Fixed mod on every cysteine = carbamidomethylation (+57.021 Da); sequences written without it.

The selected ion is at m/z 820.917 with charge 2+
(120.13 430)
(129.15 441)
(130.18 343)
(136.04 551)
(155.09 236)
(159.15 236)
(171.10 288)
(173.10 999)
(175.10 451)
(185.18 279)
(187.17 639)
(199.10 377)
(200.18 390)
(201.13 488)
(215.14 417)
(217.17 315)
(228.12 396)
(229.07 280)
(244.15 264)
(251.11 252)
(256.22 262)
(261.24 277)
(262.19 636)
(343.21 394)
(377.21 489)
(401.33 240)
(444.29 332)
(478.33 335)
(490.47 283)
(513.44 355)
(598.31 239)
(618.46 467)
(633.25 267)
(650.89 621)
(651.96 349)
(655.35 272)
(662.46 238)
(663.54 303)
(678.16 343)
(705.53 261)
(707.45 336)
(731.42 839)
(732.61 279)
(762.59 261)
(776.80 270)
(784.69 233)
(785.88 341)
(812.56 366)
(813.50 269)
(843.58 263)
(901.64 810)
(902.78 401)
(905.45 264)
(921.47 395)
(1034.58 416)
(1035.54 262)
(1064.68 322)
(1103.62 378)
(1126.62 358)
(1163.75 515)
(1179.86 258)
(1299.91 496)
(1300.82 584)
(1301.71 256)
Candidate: NLLHELGNSFHGFR
Reliability: very high
Elemental formula: C74H109N23O20; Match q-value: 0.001; Observed mass: 1639.819 Da
Peak labels: y1 (175.10), y5 (663.54), y8 (921.47), y9 (1034.58), y10 (1163.75), y11 (1300.82), y11^2 (650.89), y12^2 (707.45), b2 (228.12), b4 (478.33), a2 (200.18), imm F (120.13), y9+i (1035.54)

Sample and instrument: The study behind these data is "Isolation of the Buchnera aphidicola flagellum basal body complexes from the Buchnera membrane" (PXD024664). Organism: Buchnera aphidicola str. APS (Acyrthosiphon pisum). Sample conditions: strain: APS (symbiont of Acyrthosiphon pisum); material: Buchnera cells isolated from pea aphids; host: Acyrthosiphon pisum line LSR1, 4th instar. The peptides result from digestion with trypsin. These spectra were measured on Orbitrap Fusion. The fragment scans are low resolution (about ±0.5 m/z).